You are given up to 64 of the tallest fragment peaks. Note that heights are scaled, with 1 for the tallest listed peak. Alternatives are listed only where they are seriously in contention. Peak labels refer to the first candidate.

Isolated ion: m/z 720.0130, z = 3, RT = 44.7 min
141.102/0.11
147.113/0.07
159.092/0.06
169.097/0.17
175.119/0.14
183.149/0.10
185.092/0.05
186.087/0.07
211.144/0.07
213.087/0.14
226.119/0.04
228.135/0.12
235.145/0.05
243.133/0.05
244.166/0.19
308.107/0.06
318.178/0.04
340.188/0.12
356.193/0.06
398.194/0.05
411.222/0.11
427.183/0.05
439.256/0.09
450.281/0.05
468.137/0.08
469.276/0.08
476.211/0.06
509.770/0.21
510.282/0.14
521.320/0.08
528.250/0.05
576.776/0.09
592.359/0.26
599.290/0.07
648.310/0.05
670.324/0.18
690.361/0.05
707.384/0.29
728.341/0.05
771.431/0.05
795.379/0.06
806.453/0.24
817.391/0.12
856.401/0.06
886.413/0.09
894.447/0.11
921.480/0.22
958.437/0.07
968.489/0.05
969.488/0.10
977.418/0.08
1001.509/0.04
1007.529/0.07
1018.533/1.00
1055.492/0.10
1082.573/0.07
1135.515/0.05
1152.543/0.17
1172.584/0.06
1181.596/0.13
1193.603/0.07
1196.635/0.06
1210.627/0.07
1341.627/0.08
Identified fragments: {"y1 +R": 175.119, "y3 +FK": 450.281, "y4 +A": 521.320, "y5 +A": 592.359, "y6 +D": 707.384, "y7 +V": 806.453, "y8 +D": 921.480, "y9 +P": 1018.533, "y9^2": 509.770, "y10 +Y": 1181.596, "y11 +C[+57.0215]": 1341.627, "b2 +AP": 169.097, "b4 +IE": 411.222, "b6 +VC[+57.0215]": 670.324, "b7 +F": 817.391, "b8 +C[+57.0215]": 977.418, "y6-NH3": 690.361, "y9-NH3": 1001.509, "a2": 141.102, "PI-CO internal": 183.149, "PD-CO internal": 185.092, "PI internal": 211.144, "PD internal": 213.087, "IE internal": 243.133, "C[+57.0215]F internal": 308.107, "PIE internal": 340.188, "PDVD internal": 427.183, "PIEV internal": 439.256, "C[+57.0215]FC[+57.0215] internal": 468.137, "PIEVC[+57.0215] internal": 599.290}
Best match: APIEVC[+57.0215]FC[+57.0215]YPDVDAAFKR [0.99]
Precursor mass error: +6.9 ppm | Explained intensity: 63%

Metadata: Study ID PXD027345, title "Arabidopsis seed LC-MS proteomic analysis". Material from Arabidopsis thaliana was analysed. Experimental condition: strain: Columbia-0; material: germinating seeds; genotype: wild type; extract: total protein, chloroform/methanol precipitation, tryptic digest. Cleaved with trypsin. Acquired on Q Exactive HF with HCD.